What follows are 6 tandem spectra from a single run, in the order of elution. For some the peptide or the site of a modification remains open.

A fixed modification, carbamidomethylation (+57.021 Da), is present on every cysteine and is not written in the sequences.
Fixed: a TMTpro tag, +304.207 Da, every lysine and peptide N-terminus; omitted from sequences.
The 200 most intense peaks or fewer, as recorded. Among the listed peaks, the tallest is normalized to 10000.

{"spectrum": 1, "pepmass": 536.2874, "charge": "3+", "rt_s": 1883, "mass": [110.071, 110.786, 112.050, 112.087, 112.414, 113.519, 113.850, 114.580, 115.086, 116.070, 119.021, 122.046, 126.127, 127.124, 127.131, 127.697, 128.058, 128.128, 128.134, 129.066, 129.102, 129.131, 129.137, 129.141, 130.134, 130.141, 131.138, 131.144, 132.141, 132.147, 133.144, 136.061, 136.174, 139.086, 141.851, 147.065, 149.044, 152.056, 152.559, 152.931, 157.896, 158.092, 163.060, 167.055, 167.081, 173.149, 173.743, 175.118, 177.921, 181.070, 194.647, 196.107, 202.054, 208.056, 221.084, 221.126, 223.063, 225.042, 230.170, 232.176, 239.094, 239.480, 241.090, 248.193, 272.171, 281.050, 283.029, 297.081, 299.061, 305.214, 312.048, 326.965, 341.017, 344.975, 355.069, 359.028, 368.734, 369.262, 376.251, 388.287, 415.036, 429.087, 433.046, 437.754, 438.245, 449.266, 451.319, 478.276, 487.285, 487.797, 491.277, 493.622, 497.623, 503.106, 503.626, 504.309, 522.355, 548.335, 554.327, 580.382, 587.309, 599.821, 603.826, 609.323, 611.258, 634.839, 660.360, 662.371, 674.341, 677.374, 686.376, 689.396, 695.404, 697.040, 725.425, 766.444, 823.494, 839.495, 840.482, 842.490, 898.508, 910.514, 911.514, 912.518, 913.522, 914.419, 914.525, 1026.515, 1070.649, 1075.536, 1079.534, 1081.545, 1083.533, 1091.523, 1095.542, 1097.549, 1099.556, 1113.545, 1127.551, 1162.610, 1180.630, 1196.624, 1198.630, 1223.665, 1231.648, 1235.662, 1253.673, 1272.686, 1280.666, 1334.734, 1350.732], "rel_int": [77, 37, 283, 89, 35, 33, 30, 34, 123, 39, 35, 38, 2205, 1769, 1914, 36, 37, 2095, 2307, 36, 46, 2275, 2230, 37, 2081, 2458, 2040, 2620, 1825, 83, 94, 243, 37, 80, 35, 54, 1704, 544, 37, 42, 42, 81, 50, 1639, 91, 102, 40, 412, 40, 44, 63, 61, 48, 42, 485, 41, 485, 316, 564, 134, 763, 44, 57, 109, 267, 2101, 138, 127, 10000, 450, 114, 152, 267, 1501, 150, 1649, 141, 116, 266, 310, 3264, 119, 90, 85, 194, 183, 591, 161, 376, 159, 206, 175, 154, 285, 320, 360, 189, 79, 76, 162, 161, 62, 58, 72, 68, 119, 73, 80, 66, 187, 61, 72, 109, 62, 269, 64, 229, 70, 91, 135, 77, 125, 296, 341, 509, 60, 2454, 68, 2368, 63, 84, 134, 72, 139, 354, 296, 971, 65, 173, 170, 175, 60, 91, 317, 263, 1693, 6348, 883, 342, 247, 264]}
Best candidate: unknown
Observed mass: 1605.840 Da

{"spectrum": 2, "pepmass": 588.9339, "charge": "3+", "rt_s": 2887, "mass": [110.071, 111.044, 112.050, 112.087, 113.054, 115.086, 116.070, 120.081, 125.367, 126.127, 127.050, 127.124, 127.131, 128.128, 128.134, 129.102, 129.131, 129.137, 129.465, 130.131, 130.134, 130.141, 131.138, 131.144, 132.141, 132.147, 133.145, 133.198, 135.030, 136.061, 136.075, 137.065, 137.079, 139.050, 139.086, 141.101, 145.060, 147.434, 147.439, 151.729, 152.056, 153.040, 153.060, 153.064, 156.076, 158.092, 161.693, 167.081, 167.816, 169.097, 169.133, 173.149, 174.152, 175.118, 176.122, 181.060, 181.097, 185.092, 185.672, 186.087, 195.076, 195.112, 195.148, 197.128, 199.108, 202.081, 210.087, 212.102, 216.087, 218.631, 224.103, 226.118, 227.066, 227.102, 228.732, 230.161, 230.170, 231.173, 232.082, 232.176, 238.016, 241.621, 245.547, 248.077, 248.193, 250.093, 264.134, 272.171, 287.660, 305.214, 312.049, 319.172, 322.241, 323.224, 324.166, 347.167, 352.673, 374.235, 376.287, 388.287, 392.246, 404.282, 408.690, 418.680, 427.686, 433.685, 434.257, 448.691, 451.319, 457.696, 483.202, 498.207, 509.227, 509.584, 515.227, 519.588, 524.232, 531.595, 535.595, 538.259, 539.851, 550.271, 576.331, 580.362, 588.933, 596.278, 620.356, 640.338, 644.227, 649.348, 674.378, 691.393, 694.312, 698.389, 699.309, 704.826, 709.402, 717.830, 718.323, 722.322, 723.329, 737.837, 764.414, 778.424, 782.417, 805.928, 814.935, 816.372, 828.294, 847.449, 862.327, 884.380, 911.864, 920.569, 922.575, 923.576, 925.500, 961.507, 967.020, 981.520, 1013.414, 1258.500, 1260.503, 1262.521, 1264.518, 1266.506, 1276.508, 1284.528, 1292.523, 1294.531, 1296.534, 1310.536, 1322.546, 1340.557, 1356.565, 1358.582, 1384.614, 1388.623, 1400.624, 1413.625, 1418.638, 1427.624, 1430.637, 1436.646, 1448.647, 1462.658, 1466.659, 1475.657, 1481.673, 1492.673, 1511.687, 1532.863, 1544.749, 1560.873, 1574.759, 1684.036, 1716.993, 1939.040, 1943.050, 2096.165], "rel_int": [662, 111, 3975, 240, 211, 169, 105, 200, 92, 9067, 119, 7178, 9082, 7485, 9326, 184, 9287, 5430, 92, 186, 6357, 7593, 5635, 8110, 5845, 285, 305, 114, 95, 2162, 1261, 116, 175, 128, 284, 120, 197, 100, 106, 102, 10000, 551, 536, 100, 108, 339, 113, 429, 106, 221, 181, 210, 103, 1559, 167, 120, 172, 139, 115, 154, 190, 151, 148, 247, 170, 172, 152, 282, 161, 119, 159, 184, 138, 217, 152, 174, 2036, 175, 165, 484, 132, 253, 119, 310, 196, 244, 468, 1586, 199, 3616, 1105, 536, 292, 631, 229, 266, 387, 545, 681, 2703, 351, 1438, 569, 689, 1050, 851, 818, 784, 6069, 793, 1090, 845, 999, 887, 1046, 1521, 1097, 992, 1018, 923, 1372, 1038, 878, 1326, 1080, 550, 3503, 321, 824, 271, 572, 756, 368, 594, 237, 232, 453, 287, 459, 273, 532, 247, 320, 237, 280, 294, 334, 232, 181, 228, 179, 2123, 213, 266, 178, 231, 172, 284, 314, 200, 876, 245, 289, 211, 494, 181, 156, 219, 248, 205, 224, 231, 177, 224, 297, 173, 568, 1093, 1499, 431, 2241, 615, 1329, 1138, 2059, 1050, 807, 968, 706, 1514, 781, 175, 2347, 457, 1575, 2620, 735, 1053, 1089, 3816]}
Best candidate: no peptide assigned
Observed mass: 1763.780 Da

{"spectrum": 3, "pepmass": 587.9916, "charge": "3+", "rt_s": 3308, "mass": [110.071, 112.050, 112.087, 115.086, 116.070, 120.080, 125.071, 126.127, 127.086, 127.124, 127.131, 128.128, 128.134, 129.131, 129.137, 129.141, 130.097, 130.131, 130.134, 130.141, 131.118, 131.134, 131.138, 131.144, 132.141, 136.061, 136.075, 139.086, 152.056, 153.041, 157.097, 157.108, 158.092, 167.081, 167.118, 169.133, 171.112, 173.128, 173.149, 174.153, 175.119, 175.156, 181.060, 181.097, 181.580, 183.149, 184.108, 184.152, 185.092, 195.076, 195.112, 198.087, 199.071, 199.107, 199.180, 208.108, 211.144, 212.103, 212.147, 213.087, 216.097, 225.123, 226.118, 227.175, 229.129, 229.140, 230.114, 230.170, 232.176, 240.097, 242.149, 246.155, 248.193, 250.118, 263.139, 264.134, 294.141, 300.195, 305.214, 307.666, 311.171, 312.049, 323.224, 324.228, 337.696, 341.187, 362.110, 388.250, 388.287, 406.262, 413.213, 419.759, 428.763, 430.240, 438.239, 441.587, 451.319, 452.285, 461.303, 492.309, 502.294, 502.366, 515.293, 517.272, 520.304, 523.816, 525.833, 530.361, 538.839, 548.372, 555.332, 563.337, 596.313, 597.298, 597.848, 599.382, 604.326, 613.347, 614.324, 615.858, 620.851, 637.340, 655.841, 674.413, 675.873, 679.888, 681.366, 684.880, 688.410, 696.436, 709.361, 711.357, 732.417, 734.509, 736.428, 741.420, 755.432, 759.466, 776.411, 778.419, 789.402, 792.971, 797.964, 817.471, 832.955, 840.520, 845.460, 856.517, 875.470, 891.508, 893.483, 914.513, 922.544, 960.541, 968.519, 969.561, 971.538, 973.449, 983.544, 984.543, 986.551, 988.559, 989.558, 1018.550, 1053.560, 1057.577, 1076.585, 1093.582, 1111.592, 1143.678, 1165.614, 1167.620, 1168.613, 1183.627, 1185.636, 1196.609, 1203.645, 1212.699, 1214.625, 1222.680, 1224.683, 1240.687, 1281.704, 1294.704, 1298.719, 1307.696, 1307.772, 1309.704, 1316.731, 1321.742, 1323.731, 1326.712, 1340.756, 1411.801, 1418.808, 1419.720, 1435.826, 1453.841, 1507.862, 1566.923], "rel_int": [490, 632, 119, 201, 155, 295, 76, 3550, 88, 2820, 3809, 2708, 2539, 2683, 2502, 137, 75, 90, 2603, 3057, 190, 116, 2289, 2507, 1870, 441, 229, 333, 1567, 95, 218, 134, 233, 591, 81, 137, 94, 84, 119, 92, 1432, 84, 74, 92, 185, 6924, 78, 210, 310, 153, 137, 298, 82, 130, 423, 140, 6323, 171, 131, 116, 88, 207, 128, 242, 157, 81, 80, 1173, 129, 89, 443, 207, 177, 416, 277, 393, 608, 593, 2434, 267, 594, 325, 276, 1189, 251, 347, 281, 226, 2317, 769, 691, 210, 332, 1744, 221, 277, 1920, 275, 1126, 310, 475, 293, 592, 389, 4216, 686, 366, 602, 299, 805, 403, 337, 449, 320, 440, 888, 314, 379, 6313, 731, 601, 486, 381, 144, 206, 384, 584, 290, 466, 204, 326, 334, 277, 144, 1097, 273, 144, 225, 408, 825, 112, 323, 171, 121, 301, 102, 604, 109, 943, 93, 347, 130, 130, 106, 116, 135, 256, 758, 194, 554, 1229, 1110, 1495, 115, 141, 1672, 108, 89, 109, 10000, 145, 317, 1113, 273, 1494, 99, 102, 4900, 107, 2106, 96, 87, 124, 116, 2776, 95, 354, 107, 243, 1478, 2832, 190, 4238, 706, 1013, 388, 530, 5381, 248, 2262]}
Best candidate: unidentified
Observed mass: 1760.953 Da

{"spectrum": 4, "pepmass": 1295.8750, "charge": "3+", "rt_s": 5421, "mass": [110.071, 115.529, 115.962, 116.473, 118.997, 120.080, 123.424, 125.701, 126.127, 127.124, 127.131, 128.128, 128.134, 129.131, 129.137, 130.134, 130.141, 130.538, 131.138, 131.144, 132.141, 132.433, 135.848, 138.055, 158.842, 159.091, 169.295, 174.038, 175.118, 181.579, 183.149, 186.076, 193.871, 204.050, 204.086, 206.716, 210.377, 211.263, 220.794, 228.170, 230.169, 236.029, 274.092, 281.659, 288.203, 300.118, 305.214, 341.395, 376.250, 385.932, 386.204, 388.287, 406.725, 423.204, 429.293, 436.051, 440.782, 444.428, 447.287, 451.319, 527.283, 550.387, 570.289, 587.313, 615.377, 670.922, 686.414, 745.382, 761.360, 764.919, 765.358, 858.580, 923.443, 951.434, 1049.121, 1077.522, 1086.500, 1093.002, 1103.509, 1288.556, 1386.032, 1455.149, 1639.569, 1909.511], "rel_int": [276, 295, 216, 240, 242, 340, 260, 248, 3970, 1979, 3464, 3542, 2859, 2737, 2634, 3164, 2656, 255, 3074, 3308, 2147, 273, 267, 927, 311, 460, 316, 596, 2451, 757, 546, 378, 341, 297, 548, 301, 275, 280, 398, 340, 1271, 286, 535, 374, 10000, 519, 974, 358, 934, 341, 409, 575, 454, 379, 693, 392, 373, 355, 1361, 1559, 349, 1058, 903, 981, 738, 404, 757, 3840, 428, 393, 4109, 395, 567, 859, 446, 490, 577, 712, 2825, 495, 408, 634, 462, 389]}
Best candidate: unidentified
Observed mass: 3884.603 Da

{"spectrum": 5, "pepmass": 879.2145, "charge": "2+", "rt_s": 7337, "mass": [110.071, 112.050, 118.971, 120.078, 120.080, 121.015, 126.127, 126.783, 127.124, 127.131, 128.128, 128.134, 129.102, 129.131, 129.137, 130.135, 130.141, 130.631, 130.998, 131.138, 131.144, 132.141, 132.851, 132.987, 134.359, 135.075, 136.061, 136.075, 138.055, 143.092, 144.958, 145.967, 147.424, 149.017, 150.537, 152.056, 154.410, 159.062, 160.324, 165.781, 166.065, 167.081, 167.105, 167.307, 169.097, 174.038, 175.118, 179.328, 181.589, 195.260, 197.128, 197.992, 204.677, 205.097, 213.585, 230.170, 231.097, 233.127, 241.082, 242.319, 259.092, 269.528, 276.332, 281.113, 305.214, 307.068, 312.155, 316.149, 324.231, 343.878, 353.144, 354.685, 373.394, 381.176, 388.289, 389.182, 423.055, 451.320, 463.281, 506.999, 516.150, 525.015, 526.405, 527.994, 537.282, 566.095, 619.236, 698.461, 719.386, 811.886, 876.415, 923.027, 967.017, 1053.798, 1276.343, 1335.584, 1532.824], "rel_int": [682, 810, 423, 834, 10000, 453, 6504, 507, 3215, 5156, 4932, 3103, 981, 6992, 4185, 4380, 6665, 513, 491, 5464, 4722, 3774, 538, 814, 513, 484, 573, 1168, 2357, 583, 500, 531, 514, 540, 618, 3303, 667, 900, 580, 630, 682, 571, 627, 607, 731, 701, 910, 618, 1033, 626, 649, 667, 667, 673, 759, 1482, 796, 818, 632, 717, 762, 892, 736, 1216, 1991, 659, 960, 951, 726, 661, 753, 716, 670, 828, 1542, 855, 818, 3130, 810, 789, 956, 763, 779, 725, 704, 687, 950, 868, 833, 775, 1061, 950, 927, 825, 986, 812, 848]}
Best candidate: no confident match
Observed mass: 1756.414 Da

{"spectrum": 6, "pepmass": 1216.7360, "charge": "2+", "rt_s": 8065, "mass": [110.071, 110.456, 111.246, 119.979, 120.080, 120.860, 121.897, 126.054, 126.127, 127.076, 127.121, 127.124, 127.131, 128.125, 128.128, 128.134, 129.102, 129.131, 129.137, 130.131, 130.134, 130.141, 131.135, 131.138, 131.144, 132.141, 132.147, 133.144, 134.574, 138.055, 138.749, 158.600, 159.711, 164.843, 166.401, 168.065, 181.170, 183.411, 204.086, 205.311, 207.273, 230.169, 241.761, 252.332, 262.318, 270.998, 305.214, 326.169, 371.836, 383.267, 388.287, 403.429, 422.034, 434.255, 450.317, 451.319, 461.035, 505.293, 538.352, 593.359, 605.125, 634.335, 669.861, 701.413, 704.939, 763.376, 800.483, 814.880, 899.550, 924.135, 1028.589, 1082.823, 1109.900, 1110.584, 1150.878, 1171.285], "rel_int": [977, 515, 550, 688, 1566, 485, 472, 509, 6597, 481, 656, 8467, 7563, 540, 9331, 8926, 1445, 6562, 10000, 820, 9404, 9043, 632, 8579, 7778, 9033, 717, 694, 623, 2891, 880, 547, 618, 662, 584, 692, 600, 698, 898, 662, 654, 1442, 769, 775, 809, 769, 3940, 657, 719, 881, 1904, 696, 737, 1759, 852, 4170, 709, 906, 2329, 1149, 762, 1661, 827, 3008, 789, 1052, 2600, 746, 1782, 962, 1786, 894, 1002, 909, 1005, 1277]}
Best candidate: no peptide assigned
Observed mass: 2431.457 Da

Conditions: The specimen is from Mus musculus. The study asks whether the phosphatases Phlpp1 and Phlpp2 regulate endochondral ossification and how their loss changes chondrocyte signaling. Chondrocytes from wild type, Phlpp1-/-, Phlpp2-/- and Phlpp1/2 double knockout mice were profiled by TMTpro-multiplexed total and phospho-proteomics, alongside transcriptomics. The digest was prepared with trypsin. Note that the instrument was Orbitrap Fusion Lumos.